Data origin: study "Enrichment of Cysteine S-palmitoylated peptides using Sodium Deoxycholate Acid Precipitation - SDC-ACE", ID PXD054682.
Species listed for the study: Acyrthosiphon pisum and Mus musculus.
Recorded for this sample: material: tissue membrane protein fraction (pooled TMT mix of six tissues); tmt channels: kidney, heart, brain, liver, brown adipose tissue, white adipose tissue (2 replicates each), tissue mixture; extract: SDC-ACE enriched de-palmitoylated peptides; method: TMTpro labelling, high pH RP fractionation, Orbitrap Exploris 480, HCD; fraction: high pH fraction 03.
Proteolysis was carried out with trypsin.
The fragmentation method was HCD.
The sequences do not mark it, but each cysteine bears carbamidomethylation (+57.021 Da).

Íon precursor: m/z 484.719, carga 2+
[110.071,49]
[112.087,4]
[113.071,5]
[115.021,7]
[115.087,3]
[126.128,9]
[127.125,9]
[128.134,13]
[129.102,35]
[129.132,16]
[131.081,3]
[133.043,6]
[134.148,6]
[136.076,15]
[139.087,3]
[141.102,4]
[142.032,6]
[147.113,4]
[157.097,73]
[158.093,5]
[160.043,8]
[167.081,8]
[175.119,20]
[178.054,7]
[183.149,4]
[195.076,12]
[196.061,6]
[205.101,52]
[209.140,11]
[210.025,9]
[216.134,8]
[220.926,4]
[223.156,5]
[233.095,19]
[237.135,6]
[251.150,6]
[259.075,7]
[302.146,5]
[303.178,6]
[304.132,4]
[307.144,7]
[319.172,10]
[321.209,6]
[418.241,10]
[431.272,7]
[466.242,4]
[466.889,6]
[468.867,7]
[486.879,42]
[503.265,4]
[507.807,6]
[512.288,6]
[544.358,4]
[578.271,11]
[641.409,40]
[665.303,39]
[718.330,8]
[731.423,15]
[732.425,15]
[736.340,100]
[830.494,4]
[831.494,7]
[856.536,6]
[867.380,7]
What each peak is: {"imm R-NH3": 112.09, "imm C(cam)": 133.04, "y1-NH3": 158.09, "y1": 175.12, "a2": 205.10, "b2": 233.10, "y3-NH3": 302.15, "b3": 304.13, "y3": 319.17, "y4": 418.24, "y5": 578.27, "y6": 665.30, "y7-H2O": 718.33, "y7": 736.34, "y8": 867.38}
Sequences that fit:
  TMASCVGSR: confident
Mods: only the fixed ones
Calculated monoisotopic mass: 967.4215 Da
Backbone bonds with an ion: 7 of 8
From protein: Phosphatidylserine synthase (mKIAA0024, Q6A0E5)
Organism: Mus musculus
Order not shown by the fragments: G7-S8
Probably co-isolated: EM(ox)YSASKPLKGAR [z=3] - y3 303.18, y4 431.27, y5 544.36, y6 641.41, y8 856.54